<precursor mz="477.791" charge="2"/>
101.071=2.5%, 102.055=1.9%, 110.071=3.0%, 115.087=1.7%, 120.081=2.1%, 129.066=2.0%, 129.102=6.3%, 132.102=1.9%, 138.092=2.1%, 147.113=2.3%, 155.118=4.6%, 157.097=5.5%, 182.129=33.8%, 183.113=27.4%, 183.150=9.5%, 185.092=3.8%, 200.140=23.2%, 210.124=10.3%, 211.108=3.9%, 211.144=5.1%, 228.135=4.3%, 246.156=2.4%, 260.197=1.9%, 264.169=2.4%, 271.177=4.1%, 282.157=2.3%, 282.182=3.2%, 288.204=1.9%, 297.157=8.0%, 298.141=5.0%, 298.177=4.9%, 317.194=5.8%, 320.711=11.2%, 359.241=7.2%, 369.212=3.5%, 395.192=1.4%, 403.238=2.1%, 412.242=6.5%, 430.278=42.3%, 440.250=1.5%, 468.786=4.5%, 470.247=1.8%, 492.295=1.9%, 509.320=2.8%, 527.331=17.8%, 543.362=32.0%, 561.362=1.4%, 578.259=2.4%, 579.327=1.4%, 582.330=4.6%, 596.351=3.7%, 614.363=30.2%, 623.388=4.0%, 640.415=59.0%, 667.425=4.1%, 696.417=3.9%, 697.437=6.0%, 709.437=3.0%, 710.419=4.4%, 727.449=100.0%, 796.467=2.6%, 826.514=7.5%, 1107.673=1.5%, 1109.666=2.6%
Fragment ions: 101.071 -> a1; 132.102 -> y1; 157.097 -> int(SP-28); 183.150 -> int(PL-28); 185.092 -> int(SP); 200.140 -> a2; 210.124 -> b2-18; 211.108 -> b2-17; 211.144 -> int(PL); 228.135 -> b2; 271.177 -> y2-17; 282.182 -> int(PLA); 288.204 -> y2; 297.157 -> b3-18; 298.141 -> b3-17; 298.177 -> int(SPL); 320.711 -> y6^2; 359.241 -> y3; 369.212 -> int(SPLA); 395.192 -> b4-17; 403.238 -> b8-18^2; 412.242 -> b8^2; 430.278 -> y4; 468.786 -> precursor-18^2; 509.320 -> int(PLAAR); 543.362 -> y5; 623.388 -> y6-17; 640.415 -> y6; 709.437 -> y7-18; 710.419 -> y7-17; 727.449 -> y7; 826.514 -> y8
Likeliest peptide: QVSPLAARL
Probability correct: 99%
Modified residues: none
Elemental formula: C42H75N13O12
Theoretical neutral mass: 953.5658 Da
Taxon: Homo sapiens
Measured neutral mass: 953.567 Da
Residues the ladder does not order: none

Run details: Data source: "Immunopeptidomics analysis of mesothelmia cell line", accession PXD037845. Material from Homo sapiens was analysed. Keep in mind that nobody digested this sample with a protease before measuring it. MS used: Orbitrap Fusion.